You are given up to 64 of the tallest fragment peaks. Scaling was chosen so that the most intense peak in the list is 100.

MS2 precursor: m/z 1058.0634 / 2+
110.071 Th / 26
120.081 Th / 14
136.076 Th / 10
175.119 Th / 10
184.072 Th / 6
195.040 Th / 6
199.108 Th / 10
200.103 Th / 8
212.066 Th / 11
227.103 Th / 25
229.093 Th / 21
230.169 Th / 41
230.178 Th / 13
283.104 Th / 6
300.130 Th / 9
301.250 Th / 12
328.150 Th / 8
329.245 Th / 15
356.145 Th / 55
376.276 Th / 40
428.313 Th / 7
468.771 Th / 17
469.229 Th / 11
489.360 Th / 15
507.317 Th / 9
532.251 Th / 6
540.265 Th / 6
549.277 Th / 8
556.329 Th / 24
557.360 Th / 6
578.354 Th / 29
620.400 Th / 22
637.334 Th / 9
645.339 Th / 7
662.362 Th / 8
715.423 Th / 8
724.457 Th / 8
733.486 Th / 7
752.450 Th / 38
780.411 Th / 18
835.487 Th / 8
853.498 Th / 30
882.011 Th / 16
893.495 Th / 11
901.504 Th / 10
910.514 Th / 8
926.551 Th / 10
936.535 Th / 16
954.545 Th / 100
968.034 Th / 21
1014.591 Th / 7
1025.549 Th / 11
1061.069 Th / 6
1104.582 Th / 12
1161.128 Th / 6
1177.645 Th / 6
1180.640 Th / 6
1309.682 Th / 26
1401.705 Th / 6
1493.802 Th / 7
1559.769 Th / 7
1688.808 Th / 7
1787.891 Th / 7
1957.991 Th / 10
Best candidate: (tmt)-VVEGTWIFYELPNYR
Confidence: 90%
Formula: C99[13C]4H148N21[15N]O26
Calculated monoisotopic mass: 2114.1040 Da
Source protein: Gamma-crystallin S (Crygs, O35486)
Residues: 132-146
Protein's organism: Mus musculus
Stretches of unproven order: G4-T5, F8-E10, P12-Y14
Fragment assignments: y(1) 175.119, y(4) 549.277, y(5) 662.362, b(1) 329.245, b(2) 428.313, b(3) 557.360, b(5) 715.423, b(6) 901.504, b(7) 1014.591, y(4)-17 532.251, y(5)-17 645.339, y(7)-17^2 469.229, a(1) 301.250, Imm-F 120.081, Imm-Y 136.076

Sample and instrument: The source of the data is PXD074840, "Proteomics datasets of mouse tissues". Sample species: Mus musculus. Sample details: strain: C57BL/6N; sex: male and female mixed in TMT set. The peptides come from proteins digested with trypsin. For these measurements the instrument was Orbitrap Exploris 240 and fragmentation was done by HCD.